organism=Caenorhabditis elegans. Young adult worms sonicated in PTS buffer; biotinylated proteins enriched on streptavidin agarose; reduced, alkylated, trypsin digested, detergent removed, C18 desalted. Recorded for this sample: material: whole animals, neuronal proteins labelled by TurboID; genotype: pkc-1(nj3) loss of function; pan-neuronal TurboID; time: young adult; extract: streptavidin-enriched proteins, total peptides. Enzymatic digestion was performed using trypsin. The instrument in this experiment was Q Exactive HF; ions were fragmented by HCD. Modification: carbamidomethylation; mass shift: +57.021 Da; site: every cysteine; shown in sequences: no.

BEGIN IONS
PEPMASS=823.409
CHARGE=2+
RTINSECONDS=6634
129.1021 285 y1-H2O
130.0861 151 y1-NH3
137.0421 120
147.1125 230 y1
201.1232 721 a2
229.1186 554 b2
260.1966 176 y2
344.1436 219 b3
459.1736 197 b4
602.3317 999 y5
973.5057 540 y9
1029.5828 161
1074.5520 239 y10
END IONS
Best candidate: DLDDLTGTNVPNMIK (99%)
PTMs: none; Matched intensity: 94%; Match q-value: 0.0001; Protein: Glycine cleavage system P protein (gldc-1, Q21962); Location: 53-67; Organism: Caenorhabditis elegans; Neutral mass: 1644.803 Da; Order taken from the database: D1-L2, G7-V10, P11-M13